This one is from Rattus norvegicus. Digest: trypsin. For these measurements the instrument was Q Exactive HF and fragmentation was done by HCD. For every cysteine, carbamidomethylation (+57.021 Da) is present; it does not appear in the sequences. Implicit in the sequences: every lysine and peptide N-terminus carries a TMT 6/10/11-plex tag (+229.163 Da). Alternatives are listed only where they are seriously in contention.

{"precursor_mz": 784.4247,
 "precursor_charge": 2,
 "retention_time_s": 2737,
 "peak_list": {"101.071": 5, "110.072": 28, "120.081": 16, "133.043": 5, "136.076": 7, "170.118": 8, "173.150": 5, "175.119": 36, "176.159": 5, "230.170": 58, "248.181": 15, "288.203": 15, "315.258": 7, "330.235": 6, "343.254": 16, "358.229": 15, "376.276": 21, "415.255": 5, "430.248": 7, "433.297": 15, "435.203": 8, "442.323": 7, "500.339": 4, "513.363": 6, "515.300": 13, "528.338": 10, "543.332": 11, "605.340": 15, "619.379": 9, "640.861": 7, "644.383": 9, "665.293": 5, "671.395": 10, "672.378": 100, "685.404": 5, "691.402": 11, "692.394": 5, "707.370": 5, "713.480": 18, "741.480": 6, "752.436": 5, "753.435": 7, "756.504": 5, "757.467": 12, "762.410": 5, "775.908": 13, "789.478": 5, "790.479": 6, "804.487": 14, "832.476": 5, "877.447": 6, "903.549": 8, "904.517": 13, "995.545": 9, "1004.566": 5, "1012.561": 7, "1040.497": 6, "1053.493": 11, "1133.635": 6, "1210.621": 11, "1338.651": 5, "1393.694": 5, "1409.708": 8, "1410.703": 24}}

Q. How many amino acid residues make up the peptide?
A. Length: 11 residues.

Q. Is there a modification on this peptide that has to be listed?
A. No modification to report.

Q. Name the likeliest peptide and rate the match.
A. QGLYLVTEMER
ID confidence: 99%

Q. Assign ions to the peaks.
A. whole tag (230.170), y1 (175.119), b1 (358.229), b5 (804.487), parent-NH3(2+) (775.908), b4 (691.402), y10 (1210.621), b3 (528.338), b6 (903.549), y3 (435.203), imm. Y (136.076), a1 (330.235), y7 (877.447), b8 (1133.635), y8 (1040.497), b2 (415.255), imm. Q (101.071), y5 (665.293), a3 (500.339)

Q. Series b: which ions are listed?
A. b1, b2, b3, b4, b5, b6 and b8.